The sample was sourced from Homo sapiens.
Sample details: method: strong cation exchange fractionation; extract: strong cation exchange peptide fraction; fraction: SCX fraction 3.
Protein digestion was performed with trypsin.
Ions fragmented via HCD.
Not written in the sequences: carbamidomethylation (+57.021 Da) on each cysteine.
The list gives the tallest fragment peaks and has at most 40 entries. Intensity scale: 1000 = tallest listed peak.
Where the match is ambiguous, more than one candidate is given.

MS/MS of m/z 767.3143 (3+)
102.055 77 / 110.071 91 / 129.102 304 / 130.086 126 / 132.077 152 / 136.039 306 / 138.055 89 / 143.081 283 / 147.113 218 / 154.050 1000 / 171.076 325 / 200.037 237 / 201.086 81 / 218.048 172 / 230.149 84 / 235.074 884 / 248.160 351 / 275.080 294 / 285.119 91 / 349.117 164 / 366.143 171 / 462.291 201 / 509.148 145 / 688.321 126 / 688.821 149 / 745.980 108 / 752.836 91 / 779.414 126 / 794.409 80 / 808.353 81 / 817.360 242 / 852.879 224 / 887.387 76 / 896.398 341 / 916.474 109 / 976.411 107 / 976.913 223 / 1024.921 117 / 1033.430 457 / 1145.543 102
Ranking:
- SM[+15.9949]NCSAEETENDHSTETLTK | 0.99
Mods: oxidation on M2 | Bonds covered: 13 of 19 | Protein's organism: Homo sapiens | Residues whose order the peaks leave open: S1-M2, T9-E10, N11-D12, S14-E16, T17-L18
Annotated peaks:
- 102.06: immonium E
- 110.07: immonium H
- 129.10: y1-H2O+
- 130.09: y1-NH3+
- 147.11: y1+
- 171.08: b2-CH4SO+
- 201.09: AE internal
- 230.15: y2-H2O+
- 235.07: b2+
- 248.16: y2+
- 275.08: NC internal
- 285.12: b3-CH4SO+
- 349.12: b3+
- 462.29: y4+
- 509.15: b4+
- 688.32: y12++
- 688.82: y12++ isotope
- 745.98: precursor-CH4SO+++
- 752.84: y13++
- 779.41: y7+
- 808.35: y14-H2O++
- 817.36: y14++
- 852.88: y15++
- 887.39: y16-H2O++
- 896.40: y16++
- 916.47: y8+
- 976.41: y17++
- 976.91: y17++ isotope
- 1024.92: y18-NH3++
- 1033.43: y18++
- 1145.54: y10+